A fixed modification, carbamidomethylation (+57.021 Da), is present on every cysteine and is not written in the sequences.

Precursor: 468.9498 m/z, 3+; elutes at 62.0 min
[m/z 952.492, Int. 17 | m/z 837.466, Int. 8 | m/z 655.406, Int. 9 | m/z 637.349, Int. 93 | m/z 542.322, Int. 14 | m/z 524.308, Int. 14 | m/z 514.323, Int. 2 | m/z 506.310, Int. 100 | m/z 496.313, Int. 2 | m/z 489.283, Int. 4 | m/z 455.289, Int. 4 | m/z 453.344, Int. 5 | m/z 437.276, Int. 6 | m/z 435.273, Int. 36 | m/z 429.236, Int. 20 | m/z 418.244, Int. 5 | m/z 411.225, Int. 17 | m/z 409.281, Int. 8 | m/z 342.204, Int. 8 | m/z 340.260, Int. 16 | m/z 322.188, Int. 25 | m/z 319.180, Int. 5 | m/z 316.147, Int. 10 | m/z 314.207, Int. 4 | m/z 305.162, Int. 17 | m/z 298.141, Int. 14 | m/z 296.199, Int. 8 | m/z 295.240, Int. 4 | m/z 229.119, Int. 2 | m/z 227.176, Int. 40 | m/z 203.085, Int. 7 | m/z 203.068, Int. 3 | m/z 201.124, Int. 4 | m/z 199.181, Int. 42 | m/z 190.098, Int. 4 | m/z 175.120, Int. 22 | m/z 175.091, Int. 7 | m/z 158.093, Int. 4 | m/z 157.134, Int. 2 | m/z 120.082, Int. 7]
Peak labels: 506.310 -> y(4)+, 637.349 -> y(5)+, 199.181 -> a(2)+, 227.176 -> b(2)+, 435.273 -> y(3)+, 322.188 -> y(2)+, 175.120 -> y(1)+, 429.236 -> internal-IIDS, 952.492 -> y(8)+, 305.162 -> y(2)-NH3+, 340.260 -> b(3)+, 655.406 -> b(6)+, 837.466 -> y(7)+, 342.204 -> internal-IID, 203.085 -> internal-MA, 175.091 -> internal-MA-CO, 120.082 -> immonium F, 453.344 -> b(4)+, 418.244 -> y(3)-NH3+, 319.180 -> y(5)++, 158.093 -> y(1)-NH3+, 455.289 -> internal-LIID, 201.124 -> internal-SI, 489.283 -> y(4)-NH3+, 203.068 -> internal-DS, 229.119 -> internal-ID
Candidate: LLIIDSIMALFR [99%]
Modified residues: none; Molecular formula: C66H113N15O16S; Share of listed intensity explained: 82%; Order taken from the database: none

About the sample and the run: Taxon: Homo sapiens. The digest was prepared with trypsin. Note that fragmentation was by HCD.